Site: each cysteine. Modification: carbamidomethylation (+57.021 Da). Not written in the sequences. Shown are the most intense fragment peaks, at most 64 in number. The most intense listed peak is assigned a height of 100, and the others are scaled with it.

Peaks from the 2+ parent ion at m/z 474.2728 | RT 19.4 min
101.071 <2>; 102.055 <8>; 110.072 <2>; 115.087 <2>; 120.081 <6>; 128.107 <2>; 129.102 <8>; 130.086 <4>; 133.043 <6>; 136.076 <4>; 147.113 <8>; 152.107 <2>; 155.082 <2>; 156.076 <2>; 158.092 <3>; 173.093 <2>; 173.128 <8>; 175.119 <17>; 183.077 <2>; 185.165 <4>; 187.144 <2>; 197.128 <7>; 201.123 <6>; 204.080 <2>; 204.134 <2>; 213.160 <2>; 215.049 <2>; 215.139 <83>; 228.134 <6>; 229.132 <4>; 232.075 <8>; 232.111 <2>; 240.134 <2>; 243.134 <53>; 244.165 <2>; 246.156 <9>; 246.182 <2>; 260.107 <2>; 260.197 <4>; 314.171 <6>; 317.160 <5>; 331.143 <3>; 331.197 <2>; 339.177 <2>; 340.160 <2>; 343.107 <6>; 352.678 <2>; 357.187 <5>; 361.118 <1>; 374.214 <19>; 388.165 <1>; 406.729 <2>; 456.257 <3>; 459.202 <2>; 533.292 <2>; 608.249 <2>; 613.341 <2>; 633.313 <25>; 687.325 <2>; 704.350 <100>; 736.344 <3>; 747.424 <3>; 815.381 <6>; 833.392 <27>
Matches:
* TVLTSPTTK, probability 30%
* VTTISLADK, probability 15%
* SLM(+15.99)RLSPK, probability 5%
Observed mass: 946.531 Da
Peak labels (best match):
147.113	y1
533.292	y5
747.424	y7
374.214	y7 2+
201.123	b2
129.102	y1-H2O
130.086	y1-NH3
331.197	y3-H2O
173.128	a2

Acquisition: The biological material was derived from Arabidopsis thaliana. Recorded for this sample: material: anthers; time: flower stage 12-15; genotype: QQS overexpression (35S:QQS-Flag); extract: anti-FLAG immunoprecipitation. The protease used was trypsin. Spectra were recorded on LTQ using HCD fragmentation.